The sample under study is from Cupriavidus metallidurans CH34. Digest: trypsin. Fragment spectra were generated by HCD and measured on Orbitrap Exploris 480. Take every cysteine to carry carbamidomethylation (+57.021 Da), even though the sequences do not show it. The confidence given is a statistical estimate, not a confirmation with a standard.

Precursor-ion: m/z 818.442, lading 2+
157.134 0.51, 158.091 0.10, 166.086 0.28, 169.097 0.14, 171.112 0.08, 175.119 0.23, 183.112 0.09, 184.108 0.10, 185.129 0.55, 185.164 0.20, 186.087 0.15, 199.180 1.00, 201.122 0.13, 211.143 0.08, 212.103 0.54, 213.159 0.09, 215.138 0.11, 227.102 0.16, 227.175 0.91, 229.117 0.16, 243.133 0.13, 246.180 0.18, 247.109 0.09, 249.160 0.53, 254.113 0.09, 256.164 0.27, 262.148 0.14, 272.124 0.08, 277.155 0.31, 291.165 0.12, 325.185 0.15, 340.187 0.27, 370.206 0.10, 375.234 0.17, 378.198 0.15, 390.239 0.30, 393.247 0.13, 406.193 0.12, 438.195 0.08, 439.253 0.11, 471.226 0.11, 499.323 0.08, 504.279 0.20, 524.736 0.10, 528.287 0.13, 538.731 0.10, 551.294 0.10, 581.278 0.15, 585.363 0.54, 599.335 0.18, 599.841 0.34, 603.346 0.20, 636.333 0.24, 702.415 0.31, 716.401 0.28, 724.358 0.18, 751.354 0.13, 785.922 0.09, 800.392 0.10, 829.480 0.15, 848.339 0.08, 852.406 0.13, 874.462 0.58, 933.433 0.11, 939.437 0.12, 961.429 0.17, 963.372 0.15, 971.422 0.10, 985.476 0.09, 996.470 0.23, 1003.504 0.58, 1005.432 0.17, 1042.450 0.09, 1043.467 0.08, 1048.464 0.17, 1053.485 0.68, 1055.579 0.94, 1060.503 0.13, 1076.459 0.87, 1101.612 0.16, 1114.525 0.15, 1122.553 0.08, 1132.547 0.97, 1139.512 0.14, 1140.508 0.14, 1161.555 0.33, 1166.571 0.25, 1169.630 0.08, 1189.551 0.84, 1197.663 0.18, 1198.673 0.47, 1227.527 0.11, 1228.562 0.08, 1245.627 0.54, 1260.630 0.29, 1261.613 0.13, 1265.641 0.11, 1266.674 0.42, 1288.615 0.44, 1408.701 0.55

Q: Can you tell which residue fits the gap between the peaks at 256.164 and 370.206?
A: For a gap of 114.042, the match is asparagine (N), with residue mass 114.043.

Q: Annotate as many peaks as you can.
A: 246.18: y2+ +VK | 585.36: y5+ +PEL | 716.40: y6+ +M | 829.48: y7+ +I | 1055.58: y9+ +PE | 528.29: y9++ | 1169.63: y10+ +N | 1266.67: y11+ +P | 185.13: b2+ +AL | 256.16: b3+ +A | 370.21: b4+ +N | 157.13: a2+

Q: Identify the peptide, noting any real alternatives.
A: ALANPNPEIMPELVK, 98%
Apparently also in the isolation window: IIYLEEGDVVEISR (2+), giving 175.12: y1+ | 227.18: b2+ | 375.23: y3+ | 390.24: b3+ | 504.28: y4+ | 603.35: y5+ | 702.42: y6+ | 874.46: y8+ | 1003.50: y9+ | 1132.55: y10+ | 1245.63: y11+ | 1260.63: b11+ | 1408.70: y12+